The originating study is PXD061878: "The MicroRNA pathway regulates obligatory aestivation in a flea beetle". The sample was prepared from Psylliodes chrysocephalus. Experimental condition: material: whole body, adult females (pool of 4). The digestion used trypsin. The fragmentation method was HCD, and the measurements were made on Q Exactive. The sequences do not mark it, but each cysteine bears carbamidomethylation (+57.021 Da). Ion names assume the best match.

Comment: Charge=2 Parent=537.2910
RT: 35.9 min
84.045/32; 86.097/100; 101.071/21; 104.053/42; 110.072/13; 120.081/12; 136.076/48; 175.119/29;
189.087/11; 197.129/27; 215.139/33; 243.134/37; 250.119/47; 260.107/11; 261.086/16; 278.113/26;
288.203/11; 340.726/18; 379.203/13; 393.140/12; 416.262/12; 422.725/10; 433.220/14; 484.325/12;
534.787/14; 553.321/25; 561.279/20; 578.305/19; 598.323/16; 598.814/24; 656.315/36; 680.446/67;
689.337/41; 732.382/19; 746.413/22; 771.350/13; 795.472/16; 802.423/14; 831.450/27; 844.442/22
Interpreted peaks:
y_1	175.12
y_2	288.20
y_6	732.38
y_7	831.45
b_2	243.13
a_2	215.14
immonium E-H2O	84.05
immonium L/I	86.10
immonium Q	101.07
immonium M	104.05
Hits:
  LEVNMQALR (confidence 98%)
Mods: none
Calculated monoisotopic mass: 1072.5699 Da
Precursor error: -2.3 ppm
Backbone bonds with an ion: 4 of 8
Taxon: Psylliodes chrysocephalus
Precursor neutral mass: 1072.567 Da